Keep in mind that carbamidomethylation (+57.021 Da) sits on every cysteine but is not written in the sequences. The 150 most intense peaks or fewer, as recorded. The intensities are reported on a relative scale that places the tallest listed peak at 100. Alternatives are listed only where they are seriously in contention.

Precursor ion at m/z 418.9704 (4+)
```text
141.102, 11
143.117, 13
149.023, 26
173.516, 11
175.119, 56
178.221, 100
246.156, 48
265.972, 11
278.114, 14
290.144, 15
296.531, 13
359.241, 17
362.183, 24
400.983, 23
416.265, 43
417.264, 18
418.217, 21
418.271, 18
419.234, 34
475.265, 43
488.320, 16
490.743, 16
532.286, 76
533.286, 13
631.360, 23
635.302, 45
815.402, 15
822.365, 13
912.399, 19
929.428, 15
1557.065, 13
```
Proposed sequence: QLHLCYNIVK(gg)DR - 99%
Mass error: +0.6 ppm
From protein: Peptide-N(4)-(N-acetyl-beta-glucosaminyl)asparagine amidase (NGLY1, Q96IV0)
Location: 492-503
Measured neutral mass: 1671.852 Da
Order not fixed by the main ion series: Q1-Y6
Fragment matches: y1 175.119 | int YN 278.114 | y2 290.144 | b3-NH3 362.183 | b4-NH3 475.265 | y3 532.286 | y3 isotope 533.286 | y4 631.360 | b5-NH3 635.302 | b6 815.402 | b7-NH3 912.399 | b7 929.428

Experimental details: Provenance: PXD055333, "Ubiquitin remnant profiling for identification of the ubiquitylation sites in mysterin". Source organism: Homo sapiens. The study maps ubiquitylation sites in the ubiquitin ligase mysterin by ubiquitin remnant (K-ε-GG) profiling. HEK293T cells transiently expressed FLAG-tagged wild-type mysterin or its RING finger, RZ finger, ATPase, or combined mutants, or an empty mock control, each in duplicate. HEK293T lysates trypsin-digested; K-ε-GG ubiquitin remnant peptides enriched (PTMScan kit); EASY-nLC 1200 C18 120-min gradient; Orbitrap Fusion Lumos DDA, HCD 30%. Experimental condition: strain: HEK293T; material: cells; genotype: mysterin wild type overexpression; extract: K-ε-GG ubiquitin remnant peptide enrichment. Proteolysis: trypsin. Acquisition: HCD on Orbitrap Fusion Lumos.